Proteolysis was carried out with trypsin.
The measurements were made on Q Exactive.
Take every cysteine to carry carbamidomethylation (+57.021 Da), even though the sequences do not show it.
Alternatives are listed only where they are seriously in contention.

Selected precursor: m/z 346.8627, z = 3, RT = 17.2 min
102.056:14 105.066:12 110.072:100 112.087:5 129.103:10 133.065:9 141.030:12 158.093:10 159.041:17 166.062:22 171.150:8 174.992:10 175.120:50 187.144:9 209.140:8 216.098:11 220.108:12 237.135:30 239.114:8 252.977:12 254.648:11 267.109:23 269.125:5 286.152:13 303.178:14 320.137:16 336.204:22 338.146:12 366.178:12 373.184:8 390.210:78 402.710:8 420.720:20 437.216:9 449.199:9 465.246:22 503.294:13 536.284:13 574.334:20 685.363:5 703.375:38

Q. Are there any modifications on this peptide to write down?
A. The answer is no.

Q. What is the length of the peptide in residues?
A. It contains 9 residues.

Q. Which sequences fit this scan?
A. VVHEALSQR
Confidence: 99%

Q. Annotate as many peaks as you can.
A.
175.120 y(1)
303.178 y(2)
390.210 y(3)
503.294 y(4)
574.334 y(5)
703.375 y(6)
420.720 y(7)(2+)
336.204 b(3)
465.246 b(4)
536.284 b(5)
158.093 y(1)-NH3
286.152 y(2)-NH3
373.184 y(3)-NH3
685.363 y(6)-H2O
171.150 a(2)
209.140 internal VH-CO
216.098 internal SQ
237.135 internal VH
239.114 internal HE-CO
267.109 internal HE
320.137 internal HEA-H2O
338.146 internal HEA
366.178 internal VHE
437.216 internal VHEA
102.056 immonium E
110.072 immonium H
112.087 immonium R-NH3